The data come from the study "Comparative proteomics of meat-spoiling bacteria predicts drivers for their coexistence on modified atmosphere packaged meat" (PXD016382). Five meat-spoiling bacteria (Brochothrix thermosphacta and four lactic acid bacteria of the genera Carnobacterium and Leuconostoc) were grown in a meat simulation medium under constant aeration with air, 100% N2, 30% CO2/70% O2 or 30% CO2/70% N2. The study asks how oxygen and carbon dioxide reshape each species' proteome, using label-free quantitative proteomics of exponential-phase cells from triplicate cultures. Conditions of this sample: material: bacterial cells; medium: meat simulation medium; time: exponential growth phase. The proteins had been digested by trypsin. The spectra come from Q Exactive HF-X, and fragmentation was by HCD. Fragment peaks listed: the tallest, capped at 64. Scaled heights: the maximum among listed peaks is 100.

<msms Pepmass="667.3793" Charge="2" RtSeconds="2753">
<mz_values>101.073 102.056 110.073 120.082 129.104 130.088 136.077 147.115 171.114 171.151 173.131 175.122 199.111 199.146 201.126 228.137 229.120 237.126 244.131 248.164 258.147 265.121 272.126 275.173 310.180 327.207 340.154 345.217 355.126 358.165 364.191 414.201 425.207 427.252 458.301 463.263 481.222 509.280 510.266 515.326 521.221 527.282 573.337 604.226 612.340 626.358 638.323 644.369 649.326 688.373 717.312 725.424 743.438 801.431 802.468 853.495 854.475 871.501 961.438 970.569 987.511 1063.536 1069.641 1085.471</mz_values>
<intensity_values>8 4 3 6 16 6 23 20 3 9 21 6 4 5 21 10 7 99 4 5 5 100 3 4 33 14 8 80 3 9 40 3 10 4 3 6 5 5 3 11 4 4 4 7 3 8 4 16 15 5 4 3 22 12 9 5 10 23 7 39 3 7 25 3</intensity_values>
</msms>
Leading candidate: TYVVQVEGIPTK, 99%
Modifications: none; Theoretical neutral mass: 1332.7289 Da; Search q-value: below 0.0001; Measured neutral mass: 1332.744 Da
Fragment annotation:
* 101.073 = imm Q
* 102.056 = imm E
* 129.104 = y1-H2O
* 130.088 = y1-NH3
* 136.077 = imm Y
* 147.115 = y1
* 171.114 = internal-GI
* 171.151 = internal-VV-CO
* 199.111 = internal-PT
* 199.146 = internal-VV
* 201.126 = internal-VE-CO
* 228.137 = internal-VQ
* 229.120 = internal-VE
* 237.126 = a2
* 248.164 = y2
* 265.121 = b2
* 327.207 = y3-H2O
* 345.217 = y3
* 364.191 = b3
* 414.201 = internal-QVEG
* 427.252 = y8-H2O++
* 458.301 = y4
* 463.263 = b4
* 515.326 = y5
* 626.358 = y6-H2O
* 644.369 = y6
* 725.424 = y7-H2O
* 743.438 = y7
* 801.431 = b7-H2O
* 853.495 = y8-H2O
* 854.475 = y8-NH3
* 871.501 = y8
* 970.569 = y9
* 1069.641 = y10